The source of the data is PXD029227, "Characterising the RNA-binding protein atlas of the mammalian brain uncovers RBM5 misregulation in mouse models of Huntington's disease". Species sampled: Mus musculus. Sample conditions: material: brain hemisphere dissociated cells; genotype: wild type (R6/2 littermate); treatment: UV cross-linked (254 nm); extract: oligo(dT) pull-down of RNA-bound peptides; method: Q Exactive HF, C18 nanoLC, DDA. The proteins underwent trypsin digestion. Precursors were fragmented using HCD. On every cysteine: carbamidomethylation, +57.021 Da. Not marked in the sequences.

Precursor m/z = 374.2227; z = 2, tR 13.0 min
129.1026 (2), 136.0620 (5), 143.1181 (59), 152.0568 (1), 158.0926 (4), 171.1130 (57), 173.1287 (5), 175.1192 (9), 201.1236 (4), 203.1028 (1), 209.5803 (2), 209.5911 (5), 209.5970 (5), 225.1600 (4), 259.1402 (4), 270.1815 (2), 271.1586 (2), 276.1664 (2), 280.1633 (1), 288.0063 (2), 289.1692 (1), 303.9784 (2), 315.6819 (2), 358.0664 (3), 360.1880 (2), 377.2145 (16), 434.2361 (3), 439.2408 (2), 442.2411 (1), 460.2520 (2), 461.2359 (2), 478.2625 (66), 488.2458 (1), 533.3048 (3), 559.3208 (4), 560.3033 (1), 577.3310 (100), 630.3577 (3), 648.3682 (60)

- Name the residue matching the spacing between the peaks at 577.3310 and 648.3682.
  It works out to 71.0372, which fits alanine (A) (residue mass 71.0371).

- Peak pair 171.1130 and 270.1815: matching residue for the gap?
  Gap: 99.0685 | Match: valine (V) | Residue mass: 99.0684

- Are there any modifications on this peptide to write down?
  Nope.

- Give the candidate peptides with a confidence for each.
  VAVTTTR (prob. 99%)

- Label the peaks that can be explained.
  143.1181 a2; 158.0926 y1-NH3; 171.1130 b2; 173.1287 int VT-CO; 175.1192 y1; 201.1236 int VT; 203.1028 int TT; 259.1402 y2-NH3; 270.1815 b3; 276.1664 y2; 280.1633 y5-H2O++; 289.1692 y5++; 315.6819 y6-H2O++; 360.1880 y3-NH3; 377.2145 y3; 460.2520 y4-H2O; 461.2359 y4-NH3; 478.2625 y4; 559.3208 y5-H2O; 560.3033 y5-NH3; 577.3310 y5; 630.3577 y6-H2O; 648.3682 y6

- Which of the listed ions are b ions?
  b2 and b3.

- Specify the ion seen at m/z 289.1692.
  Peak m/z 289.1692 -> y5++: the last 5 residues (VTTTR), charge 2+.

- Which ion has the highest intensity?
  m/z 577.3310, ion y5, the last 5 residues (VTTTR), charge 1+.